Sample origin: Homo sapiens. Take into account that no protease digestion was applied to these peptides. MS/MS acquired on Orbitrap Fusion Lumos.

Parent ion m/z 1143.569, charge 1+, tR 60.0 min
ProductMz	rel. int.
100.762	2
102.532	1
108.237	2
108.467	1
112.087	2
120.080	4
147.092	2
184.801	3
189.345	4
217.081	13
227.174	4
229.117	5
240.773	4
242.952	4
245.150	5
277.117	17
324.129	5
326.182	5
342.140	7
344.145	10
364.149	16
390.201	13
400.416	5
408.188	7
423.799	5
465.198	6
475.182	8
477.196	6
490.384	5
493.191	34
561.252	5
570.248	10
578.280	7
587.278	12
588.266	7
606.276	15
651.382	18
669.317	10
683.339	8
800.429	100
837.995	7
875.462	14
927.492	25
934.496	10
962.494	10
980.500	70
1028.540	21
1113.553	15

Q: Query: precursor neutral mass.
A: Multiplying (m/z − 1.00728) by 1 gives a neutral mass of 1142.562 Da.

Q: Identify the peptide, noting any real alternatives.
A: SEFELLRSY, confident

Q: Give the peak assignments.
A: 651.38 [y5]; 927.49 [y7]; 217.08 [b2]; 364.15 [b3]; 493.19 [b4]; 606.28 [b5]; 875.46 [b7]; 962.49 [b8]; 475.18 [b4-H2O]; 588.27 [b5-H2O]; 465.20 [a4]; 578.28 [a5]; 934.50 [a8]; 390.20 [int(FEL)]; 112.09 [Imm-R-NH3]; 120.08 [Imm-F]
Another precursor seems to contribute: DLDSRVLYY, 1+, precursor 1143.57. Ions: 229.12 [b2]; 344.15 [b3]; 587.28 [b5]; 800.43 [y6]; 1028.54 [y8]